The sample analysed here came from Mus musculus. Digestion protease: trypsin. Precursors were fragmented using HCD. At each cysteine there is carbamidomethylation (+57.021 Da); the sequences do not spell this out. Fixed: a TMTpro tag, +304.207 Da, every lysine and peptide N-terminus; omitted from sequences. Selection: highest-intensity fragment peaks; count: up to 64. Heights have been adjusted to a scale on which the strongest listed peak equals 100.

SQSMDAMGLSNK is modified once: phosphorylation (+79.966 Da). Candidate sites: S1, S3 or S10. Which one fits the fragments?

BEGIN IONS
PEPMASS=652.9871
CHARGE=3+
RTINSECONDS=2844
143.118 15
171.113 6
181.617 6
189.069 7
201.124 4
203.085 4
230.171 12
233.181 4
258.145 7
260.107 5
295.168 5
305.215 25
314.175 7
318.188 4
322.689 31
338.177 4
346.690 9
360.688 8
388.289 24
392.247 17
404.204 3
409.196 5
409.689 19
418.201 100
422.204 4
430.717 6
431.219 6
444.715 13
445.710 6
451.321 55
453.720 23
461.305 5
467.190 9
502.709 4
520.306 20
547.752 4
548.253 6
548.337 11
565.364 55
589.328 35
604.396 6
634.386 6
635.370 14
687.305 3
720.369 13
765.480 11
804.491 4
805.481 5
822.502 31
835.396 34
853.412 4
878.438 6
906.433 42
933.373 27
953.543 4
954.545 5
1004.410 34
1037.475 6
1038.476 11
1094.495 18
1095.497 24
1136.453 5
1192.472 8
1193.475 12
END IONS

Site: S3. Peptide: SQS(+79.97)MDAMGLSNK. When tested against b1 at 392.247 and b2 at 520.306, the placement at S3 holds and the placement at S1 does not. Ion evidence (y5 at 822.502, b5 at 933.373 and b6 at 1004.410) fits S3, not S10.

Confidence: 98%
Assigned peaks: y1 at 451.321 | y2 at 565.364 | y4 at 765.480 | y5 at 822.502 | y6 at 953.543 | b1 at 392.247 | b2 at 520.306 | b3 at 687.305 | b5 at 933.373 | b6 at 1004.410 | b8 at 1192.472 | y2-NH3 at 548.337 | y3-H2O at 634.386 | y3-NH3 at 635.370 | y3-NH3 2+ at 318.188 | y5-H2O at 804.491 | y5-NH3 at 805.481 | b3-H3PO4 at 589.328 | b4-H3PO4 at 720.369 | b5-H3PO4 at 835.396 | b6-H3PO4 at 906.433 | b7-H3PO4 at 1037.475 | b8-H3PO4 at 1094.495 | internal-GL-CO at 143.118 | internal-GL at 171.113 | internal-MG at 189.069 | internal-LS at 201.124 | internal-AM at 203.085 | internal-GLS at 258.145 | internal-AMG at 260.107 | intact tag at 305.215 | b8-H3PO4 isotope at 1095.497 | b8 isotope at 1193.475